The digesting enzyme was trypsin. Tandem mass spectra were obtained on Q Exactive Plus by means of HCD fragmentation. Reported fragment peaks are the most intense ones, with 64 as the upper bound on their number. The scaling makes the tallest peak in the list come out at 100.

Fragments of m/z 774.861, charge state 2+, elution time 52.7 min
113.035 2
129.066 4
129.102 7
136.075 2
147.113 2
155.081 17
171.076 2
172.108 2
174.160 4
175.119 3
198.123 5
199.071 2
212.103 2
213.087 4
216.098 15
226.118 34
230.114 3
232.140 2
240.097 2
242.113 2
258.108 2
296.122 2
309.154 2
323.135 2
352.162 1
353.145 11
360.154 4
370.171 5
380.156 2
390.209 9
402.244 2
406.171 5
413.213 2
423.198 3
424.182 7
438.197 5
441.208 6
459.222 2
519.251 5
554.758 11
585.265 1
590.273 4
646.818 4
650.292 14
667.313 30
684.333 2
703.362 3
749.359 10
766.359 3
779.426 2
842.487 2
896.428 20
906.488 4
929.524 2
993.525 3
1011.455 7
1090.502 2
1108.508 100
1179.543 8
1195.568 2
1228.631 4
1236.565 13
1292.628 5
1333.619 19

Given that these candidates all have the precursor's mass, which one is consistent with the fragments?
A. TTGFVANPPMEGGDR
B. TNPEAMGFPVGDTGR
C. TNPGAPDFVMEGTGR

TNPGAPDFVMEGTGR, choice C. Count the b and y ions that match: 1 for A, 6 for B and 18 for C.

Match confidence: high
Interpreted peaks: 175.119 y1; 232.140 y2; 390.209 y4; 519.251 y5; 650.292 y6; 749.359 y7; 896.428 y8; 1011.455 y9; 1108.508 y10; 554.758 y10^2; 1179.543 y11; 590.273 y11^2; 1236.565 y12; 1333.619 y13; 667.313 y13^2; 216.098 b2; 370.171 b4; 441.208 b5; 1090.502 y10-H2O; 199.071 b2-NH3; 296.122 b3-NH3; 352.162 b4-H2O; 353.145 b4-NH3; 423.198 b5-H2O; 424.182 b5-NH3; 413.213 a5; 129.066 GA internal; 155.081 PG internal; 212.103 NP internal; 213.087 PD internal; 226.118 PGA internal; 360.154 PDF internal; 438.197 PGAPD internal; 459.222 PDFV internal; 585.265 PGAPDF internal